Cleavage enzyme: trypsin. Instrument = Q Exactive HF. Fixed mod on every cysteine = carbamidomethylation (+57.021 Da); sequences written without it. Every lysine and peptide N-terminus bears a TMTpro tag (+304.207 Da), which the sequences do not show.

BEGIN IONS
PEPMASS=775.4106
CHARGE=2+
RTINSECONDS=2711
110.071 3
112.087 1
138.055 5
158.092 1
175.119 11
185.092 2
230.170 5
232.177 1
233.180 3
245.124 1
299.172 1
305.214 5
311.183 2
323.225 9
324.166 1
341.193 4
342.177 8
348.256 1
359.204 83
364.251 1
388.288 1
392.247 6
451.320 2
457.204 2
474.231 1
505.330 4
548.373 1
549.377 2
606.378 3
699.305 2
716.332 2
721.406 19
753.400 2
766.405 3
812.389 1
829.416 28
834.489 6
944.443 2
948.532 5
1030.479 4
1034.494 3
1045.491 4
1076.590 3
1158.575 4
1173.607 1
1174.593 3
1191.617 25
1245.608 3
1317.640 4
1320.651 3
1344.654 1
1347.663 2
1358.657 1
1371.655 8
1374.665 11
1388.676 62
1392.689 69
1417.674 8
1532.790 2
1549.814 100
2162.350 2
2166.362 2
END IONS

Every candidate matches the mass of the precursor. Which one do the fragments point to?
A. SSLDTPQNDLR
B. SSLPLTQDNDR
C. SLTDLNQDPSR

SLTDLNQDPSR, listed as C. Matched b and y ions per candidate: 3 for A, 3 for B and 16 for C.

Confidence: 0.99
Explained peaks:
- imm. R-NH3, 112.087
- y1-NH3, 158.092
- y1, 175.119
- PS internal, 185.092
- y2-NH3, 245.124
- tag ion, 305.214
- y3-H2O, 341.193
- y3-NH3, 342.177
- y3, 359.204
- a1, 364.251
- b1, 392.247
- y4-NH3, 457.204
- y4, 474.231
- b2, 505.330
- b3, 606.378
- y6-NH3, 699.305
- y6, 716.332
- b4, 721.406
- prec-H2O++, 766.405
- y7-NH3, 812.389
- y7, 829.416
- b5, 834.489
- y8, 944.443
- b6, 948.532
- y9, 1045.491
- b7, 1076.590
- y10, 1158.575
- b8-H2O, 1173.607
- b8-NH3, 1174.593
- b8, 1191.617
- prec, 1549.814